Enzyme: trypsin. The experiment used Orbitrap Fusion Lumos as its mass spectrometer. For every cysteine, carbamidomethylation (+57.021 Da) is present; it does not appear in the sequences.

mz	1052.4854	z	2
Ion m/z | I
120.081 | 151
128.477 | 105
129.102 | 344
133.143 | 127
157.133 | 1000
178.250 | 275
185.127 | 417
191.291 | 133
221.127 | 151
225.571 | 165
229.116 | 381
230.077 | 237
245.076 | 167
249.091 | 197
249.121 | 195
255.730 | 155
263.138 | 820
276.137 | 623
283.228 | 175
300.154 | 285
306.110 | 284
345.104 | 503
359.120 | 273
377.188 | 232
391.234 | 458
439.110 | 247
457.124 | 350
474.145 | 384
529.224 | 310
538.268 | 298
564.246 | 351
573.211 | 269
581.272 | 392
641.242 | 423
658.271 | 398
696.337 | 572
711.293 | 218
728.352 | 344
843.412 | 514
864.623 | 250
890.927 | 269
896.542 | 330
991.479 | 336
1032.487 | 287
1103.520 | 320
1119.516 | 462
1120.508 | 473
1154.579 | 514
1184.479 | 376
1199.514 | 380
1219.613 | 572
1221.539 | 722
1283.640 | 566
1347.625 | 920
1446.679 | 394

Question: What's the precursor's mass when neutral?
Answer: Result 2102.956 Da; calc: (m/z − 1.00728) × 2.

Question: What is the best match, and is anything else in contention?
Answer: AIDNDEVEVEFFGTM[Oxidation]KPF
Estimated probability: 99%

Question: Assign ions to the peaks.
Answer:
| m/z | ion |
|---|---|
| 120.081 | F immonium |
| 157.133 | a2 |
| 185.127 | b2 |
| 263.138 | y2 |
| 300.154 | b3 |
| 306.110 | int. GTM[Oxidation] |
| 345.104 | int. DND |
| 359.120 | int. NDE |
| 377.188 | int. TM[Oxidation]K |
| 391.234 | y3 |
| 474.145 | int. DNDE |
| 529.224 | b5 |
| 538.268 | y4 |
| 641.242 | b6-NH3 |
| 658.271 | b6 |
| 696.337 | y6 |
| 843.412 | y7 |
| 1119.516 | y9 |
| 1154.579 | y10-CH4SO |
| 1347.625 | y11 |
| 1446.679 | y12 |

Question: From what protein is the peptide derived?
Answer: Beta sliding clamp (dnaN, P0A024), residues 340 to 357; the same sequence is also encoded elsewhere (other genes: 1).

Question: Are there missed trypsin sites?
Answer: Missed cleavages: none.

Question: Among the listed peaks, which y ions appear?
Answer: y2, y3, y4, y6, y7, y9, y11 and y12.